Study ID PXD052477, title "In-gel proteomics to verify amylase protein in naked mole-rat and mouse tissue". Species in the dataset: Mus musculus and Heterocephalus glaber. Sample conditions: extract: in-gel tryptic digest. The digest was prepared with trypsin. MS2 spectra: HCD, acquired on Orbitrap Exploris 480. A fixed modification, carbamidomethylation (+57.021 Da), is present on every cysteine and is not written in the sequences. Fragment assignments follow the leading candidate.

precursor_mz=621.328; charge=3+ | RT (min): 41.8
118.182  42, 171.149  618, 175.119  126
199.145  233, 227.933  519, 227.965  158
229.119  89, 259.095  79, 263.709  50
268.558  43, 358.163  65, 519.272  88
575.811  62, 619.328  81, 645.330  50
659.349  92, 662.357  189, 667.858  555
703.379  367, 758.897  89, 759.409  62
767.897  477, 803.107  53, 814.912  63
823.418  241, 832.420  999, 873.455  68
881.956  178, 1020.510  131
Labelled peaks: 175.12 = y1, 662.36 = y5, 519.27 = y8^2, 575.81 = y9^2, 619.33 = y10^2, 667.86 = y11^2, 703.38 = y12^2, 767.90 = y13^2, 832.42 = y14^2, 881.96 = y15^2, 199.15 = b2, 645.33 = y5-17, 873.46 = y7-17, 1020.51 = y8-17, 659.35 = y11-17^2, 758.90 = y13-18^2, 823.42 = y14-18^2, 171.15 = a2, 229.12 = internal VE, 259.10 = internal EE, 358.16 = internal VEE
Putative peptide: VVEEAPSIFLDTETRR
Probability correct: 0.99
Other candidates: none found
Modified residues: none
Bond coverage: 10 of 15
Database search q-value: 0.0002
Precursor neutral mass: 1860.962 Da
Residues the ladder does not order: F9-D11, T12-R15